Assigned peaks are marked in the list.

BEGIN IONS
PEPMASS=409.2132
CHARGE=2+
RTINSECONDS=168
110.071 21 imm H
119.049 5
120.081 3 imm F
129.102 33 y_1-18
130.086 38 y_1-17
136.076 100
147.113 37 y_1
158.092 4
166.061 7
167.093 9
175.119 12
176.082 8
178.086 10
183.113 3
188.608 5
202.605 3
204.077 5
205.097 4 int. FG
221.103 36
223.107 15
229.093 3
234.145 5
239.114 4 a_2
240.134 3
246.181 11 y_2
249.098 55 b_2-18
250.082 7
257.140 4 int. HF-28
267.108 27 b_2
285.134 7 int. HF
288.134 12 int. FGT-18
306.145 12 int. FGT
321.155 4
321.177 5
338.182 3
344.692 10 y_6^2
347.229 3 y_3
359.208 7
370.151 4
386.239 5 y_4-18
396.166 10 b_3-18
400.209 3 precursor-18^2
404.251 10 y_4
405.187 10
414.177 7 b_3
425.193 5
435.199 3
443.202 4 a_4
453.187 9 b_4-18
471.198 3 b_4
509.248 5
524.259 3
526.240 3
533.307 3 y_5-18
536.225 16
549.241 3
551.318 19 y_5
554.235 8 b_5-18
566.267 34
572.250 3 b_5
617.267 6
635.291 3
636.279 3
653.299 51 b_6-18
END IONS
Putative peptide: EHFGTVK
Est. probability: 99%
Could also be: n/a
Formula: C37H56N10O11; Share of listed intensity explained: 54%; Backbone bonds with an ion: 6 of 6; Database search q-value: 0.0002; Neutral mass: 816.412 Da; Order not fixed by the main ion series: none

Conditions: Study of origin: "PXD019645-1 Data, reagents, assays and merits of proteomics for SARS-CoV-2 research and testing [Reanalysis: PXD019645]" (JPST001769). Digestion protease: trypsin. What were the spectra measured on? Orbitrap Fusion Lumos.